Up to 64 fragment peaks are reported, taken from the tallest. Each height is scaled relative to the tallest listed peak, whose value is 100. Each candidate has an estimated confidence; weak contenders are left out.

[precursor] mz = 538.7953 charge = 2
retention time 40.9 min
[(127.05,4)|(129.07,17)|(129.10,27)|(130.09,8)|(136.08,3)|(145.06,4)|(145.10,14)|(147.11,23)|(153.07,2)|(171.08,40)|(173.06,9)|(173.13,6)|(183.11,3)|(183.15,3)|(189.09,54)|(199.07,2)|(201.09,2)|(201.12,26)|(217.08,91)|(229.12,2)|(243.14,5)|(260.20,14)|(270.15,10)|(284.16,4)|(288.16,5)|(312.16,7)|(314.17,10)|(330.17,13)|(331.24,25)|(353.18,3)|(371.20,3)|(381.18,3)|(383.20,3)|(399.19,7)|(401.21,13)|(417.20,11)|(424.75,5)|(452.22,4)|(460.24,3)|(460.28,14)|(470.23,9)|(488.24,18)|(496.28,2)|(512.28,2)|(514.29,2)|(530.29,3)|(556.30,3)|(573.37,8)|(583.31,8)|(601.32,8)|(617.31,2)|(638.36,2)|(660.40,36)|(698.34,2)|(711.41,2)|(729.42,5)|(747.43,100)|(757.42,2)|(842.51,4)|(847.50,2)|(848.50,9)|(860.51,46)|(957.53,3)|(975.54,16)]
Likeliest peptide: TDLSSLEAIK
Confidence: 99%
Mods: none
Molecular formula: C46H81N11O18
Calculated monoisotopic mass: 1075.5761 Da
Precursor error: -0.1 ppm
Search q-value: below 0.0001
From protein: THO complex subunit 7 homolog (LOC113505851, A0A7E5WUH8)
Protein positions: 143-152
Observed mass: 1075.576 Da
Order not shown by the fragments: none
Matched peaks: 129.10 y1-H2O, 130.09 y1-NH3, 147.11 y1, 173.13 int(LS-CO), 183.11 int(LS-H2O), 189.09 a2, 199.07 b2-H2O, 201.09 int(EA), 201.12 int(LS), 217.08 b2, 229.12 int(DL), 243.14 int(LE), 260.20 y2, 270.15 int(LSS-H2O), 288.16 int(LSS), 312.16 b3-H2O, 314.17 int(LEA), 330.17 b3, 331.24 y3, 399.19 b4-H2O, 401.21 int(SLEA), 417.20 b4, 460.28 y4, 530.29 p-NH3^2, 573.37 y5, 617.31 b6, 660.40 y6, 729.42 y7-H2O, 747.43 y7, 842.51 y8-H2O, 860.51 y8, 957.53 y9-H2O, 975.54 y9

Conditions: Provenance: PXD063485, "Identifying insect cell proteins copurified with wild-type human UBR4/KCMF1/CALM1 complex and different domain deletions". The sample was prepared from Trichoplusia ni. Proteins were digested with trypsin. Run on Orbitrap Exploris 480, fragmented with HCD.